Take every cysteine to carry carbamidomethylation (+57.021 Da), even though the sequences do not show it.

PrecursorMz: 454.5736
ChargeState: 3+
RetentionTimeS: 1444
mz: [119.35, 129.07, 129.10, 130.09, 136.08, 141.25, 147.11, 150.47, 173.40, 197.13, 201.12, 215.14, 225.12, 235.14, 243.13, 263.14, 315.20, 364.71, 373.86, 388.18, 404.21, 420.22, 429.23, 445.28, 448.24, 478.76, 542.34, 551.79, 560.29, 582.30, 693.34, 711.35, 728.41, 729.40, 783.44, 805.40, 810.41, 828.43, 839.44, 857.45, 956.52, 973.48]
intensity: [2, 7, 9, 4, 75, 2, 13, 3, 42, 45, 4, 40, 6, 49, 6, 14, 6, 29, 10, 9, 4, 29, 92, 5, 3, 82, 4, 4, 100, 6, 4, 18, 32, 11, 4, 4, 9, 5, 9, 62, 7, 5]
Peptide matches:
- EIYVEGERAPAK (0.99)
Molecular formula: C60H96N16O20 | Calculated monoisotopic mass: 1360.6987 Da | Bond coverage: 7 of 11 | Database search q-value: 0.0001 | Precursor neutral mass: 1360.699 Da
Assignments: 560.29 = y10++, 429.23 = y8++, 478.76 = y9++, 136.08 = imm. Y, 857.45 = y8, 235.14 = internal YV-CO, 215.14 = a2, 728.41 = y7, 364.71 = y7++, 420.22 = y8-H2O++, 263.14 = internal YV, 147.11 = y1, 373.86 = y10+++, 839.44 = y8-H2O, 388.18 = b3-H2O, 129.10 = y1-H2O, 956.52 = y9, 315.20 = y3, 225.12 = b2-H2O, 243.13 = b2, 542.34 = y5, 130.09 = y1-NH3, 201.12 = y2-NH3

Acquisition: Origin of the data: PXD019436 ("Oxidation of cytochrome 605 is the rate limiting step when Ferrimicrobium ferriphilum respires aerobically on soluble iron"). This one is from Ferrimicrobium acidiphilum DSM 19497. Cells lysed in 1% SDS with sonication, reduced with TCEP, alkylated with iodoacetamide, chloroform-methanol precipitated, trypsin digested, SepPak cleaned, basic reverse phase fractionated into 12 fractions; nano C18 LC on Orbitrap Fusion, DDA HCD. Enzyme used for proteolysis: trypsin. How were the spectra acquired? On Orbitrap Fusion, using HCD.